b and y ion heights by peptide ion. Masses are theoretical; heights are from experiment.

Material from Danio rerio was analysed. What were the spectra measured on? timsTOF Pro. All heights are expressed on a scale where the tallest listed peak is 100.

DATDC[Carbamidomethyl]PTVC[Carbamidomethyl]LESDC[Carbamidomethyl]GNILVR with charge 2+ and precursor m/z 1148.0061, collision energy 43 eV
[1435.667,19] [y12] [1275.636,15] [y11] [1262.503,49] [b11] [1162.552,42] [y10] [1033.510,61] [y9] [1020.376,15] [b9] [946.477,68] [y8] [860.345,31] [b8]
[831.451,66] [y7] [761.277,86] [b7] [671.420,22] [y6] [563.177,41] [b5] [500.355,34] [y4] [403.146,68] [b4] [387.271,41] [y3] [274.187,100] [y2]

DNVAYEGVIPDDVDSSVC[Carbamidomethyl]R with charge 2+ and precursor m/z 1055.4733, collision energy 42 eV
[1361.637,36] [y12] [1262.568,56] [y11] [1149.484,24] [y10] [1058.515,76] [b10] [1052.431,58] [y9] [961.463,90] [b9] [937.404,47] [y8] [848.378,53] [b8]
[822.377,78] [y7] [749.310,36] [b7] [723.309,58] [y6] [692.289,47] [b6] [608.282,86] [y5] [563.246,34] [b5] [521.250,81] [y4] [434.218,90] [y3]
[400.183,100] [b4] [335.150,68] [y2] [329.146,54] [b3]

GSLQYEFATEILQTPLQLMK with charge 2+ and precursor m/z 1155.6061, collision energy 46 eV
[1678.832,1] [b15] [1632.903,4] [y14] [1581.780,1] [b14] [1485.834,9] [y13] [1480.732,11] [b13] [1414.797,16] [y12] [1352.673,16] [b12] [1313.750,23] [y11]
[1239.589,18] [b11] [1184.707,36] [y10] [1126.505,27] [b10] [1071.623,71] [y9] [997.463,21] [b9] [958.539,51] [y8] [896.415,42] [b8] [830.480,81] [y7]
[825.378,28] [b7] [729.433,100] [y6] [678.309,36] [b6] [632.380,3] [y5] [549.267,18] [b5] [519.296,24] [y4] [391.237,22] [y3] [386.203,22] [b4]
[278.153,18] [y2] [258.145,5] [b3]

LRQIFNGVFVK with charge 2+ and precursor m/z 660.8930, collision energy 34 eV
[1174.673,68] [b10] [1075.605,39] [b9] [1051.594,14] [y9] [928.536,97] [b8] [829.468,37] [b7] [810.451,55] [y7] [772.446,13] [b6] [663.382,63] [y6]
[658.404,56] [b5] [549.340,34] [y5] [511.335,28] [b4] [492.318,48] [y4] [398.251,13] [b3] [393.250,100] [y3] [270.192,28] [b2] [246.181,68] [y2]

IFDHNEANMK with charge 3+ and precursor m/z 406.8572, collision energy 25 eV
[958.405,35] [y8] [843.378,31] [y7] [706.319,66] [y6] [592.276,43] [y5] [553.240,45] [y9 2+] [513.246,7] [b4] [479.706,29] [y8 2+] [471.209,100] [b8 2+]
[463.233,37] [y4] [422.193,31] [y7 2+] [414.188,21] [b7 2+] [392.196,90] [y3] [378.669,37] [b6 2+] [314.148,7] [b5 2+] [278.153,28] [y2]

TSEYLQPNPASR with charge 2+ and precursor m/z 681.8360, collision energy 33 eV
[1174.585,14] [y10] [1045.542,20] [y9] [882.479,25] [y8] [819.388,35] [b7] [769.395,55] [y7] [722.336,8] [b6] [641.337,100] [y6] [594.277,44] [b5]
[544.284,28] [y5] [481.193,42] [b4] [430.241,51] [y4] [333.188,53] [y3] [318.130,54] [b3] [262.151,25] [y2]

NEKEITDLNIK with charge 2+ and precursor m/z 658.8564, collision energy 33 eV
[1202.663,14] [y10] [1073.620,15] [y9] [1057.516,18] [b9] [945.525,66] [y8] [943.473,19] [b8] [830.389,24] [b7] [816.483,53] [y7] [715.362,11] [b6]
[703.398,100] [y6] [614.314,32] [b5] [602.351,41] [y5] [501.230,75] [b4] [487.324,64] [y4] [374.240,34] [y3] [372.188,25] [b3] [260.197,16] [y2]
[244.093,14] [b2]

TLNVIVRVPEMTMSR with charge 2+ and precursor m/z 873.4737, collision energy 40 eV
[950.443,18] [y8] [851.375,84] [y7] [796.504,61] [b7] [541.334,38] [b5] [494.239,68] [y4] [428.250,77] [b4] [329.182,100] [b3]

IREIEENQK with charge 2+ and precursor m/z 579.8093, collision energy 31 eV
[1045.527,18] [y8] [1012.506,63] [b8] [889.426,15] [y7] [884.447,68] [b7] [770.404,43] [b6] [760.384,17] [y6] [647.299,33] [y5] [641.362,80] [b5]
[518.257,33] [y4] [512.319,30] [b4] [399.235,43] [b3] [389.214,100] [y3] [275.171,25] [y2] [270.192,32] [b2]

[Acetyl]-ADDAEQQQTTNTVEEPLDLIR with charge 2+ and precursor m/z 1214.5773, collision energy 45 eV
[1628.849,8] [y14] [1444.619,17] [b13] [1345.550,20] [b12] [1298.695,18] [y11] [1244.503,33] [b11] [1184.652,9] [y10] [1083.604,19] [y9] [1029.412,17] [b9]
[984.536,50] [y8] [928.364,17] [b8] [855.493,55] [y7] [800.306,100] [b7] [726.451,46] [y6] [672.247,22] [b6] [629.398,19] [y5] [544.189,64] [b5]
[516.314,60] [y4] [415.146,67] [b4] [401.287,37] [y3] [344.109,38] [b3] [288.203,48] [y2] [229.082,35] [b2]

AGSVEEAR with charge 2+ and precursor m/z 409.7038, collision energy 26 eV
[690.342,7] [y6] [644.289,6] [b7] [603.310,29] [y5] [573.251,5] [b6] [504.241,100] [y4] [375.199,32] [y3]